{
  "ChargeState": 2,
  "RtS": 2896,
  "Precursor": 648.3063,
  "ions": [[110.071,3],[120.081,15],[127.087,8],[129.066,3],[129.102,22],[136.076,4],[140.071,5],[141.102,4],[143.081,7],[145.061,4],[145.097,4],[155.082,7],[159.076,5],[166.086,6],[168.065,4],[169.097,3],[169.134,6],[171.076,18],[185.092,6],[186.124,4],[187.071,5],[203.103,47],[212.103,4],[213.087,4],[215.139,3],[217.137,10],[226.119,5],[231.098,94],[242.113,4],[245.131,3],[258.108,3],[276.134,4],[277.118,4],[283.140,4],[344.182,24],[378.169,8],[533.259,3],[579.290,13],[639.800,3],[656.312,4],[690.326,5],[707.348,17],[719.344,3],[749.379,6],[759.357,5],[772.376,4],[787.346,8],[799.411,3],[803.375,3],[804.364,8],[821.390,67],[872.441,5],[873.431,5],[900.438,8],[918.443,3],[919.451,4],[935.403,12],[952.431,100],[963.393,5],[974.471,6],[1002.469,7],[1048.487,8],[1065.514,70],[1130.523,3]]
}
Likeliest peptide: TEIMNQREQF (prob. 99%)
Modifications: none
Calculated monoisotopic mass: 1294.5976 Da
Intensity explained: 72%
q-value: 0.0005
Protein's organism: Homo sapiens
Matched peaks:
120.081	F immonium
166.086	y1
203.103	a2
213.087	b2-H2O
217.137	IM-CO internal
231.098	b2
245.131	IM internal
258.108	EQ internal
276.134	y2-H2O
277.118	y2-NH3
344.182	b3
533.259	y8++
579.290	y4
690.326	y5-NH3
707.348	y5
803.375	y6-H2O
804.364	y6-NH3
821.390	y6
873.431	b7
935.403	y7-NH3
952.431	y7
974.471	a8
1002.469	b8
1048.487	y8-NH3
1065.514	y8
1130.523	b9

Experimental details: The sample analysed here came from Homo sapiens. Experimental condition: extract: HLA-I bound peptides (immunoprecipitation). There was no protease digestion in this experiment. Note that the data were acquired on Orbitrap Fusion Lumos with HCD fragmentation.